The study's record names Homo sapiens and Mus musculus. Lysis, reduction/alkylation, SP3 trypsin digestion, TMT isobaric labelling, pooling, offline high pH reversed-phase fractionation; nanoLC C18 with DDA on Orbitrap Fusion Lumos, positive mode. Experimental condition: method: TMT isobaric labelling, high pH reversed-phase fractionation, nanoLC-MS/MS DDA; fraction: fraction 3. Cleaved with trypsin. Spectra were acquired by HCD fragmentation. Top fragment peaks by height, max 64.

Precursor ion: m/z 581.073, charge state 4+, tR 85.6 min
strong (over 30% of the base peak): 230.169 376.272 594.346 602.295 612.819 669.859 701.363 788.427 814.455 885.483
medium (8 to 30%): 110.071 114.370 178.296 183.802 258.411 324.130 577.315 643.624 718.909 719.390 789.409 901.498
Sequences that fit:
* [TMT6plex]-NEEVLAVLGHELGHW[Dioxidation]K[TMT6plex] - 90%
Elemental formula: C99[13C]8H167N25[15N]2O30 | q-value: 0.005 | Observed mass: 2320.263 Da | Order taken from the database: N1-E3, V7-L8, G9-E11, G13-H14
Marked peaks: Imm-H = 110.071; cleaved tag = 230.169; internal-GHE = 324.130; y1 = 376.272; y2-NH3 = 577.315; y2 = 594.346; b3 = 602.295; y8(2+) = 612.819; b4 = 701.363; y10(2+) = 718.909; y4 = 788.427; b5 = 814.455; b6 = 885.483; y5 = 901.498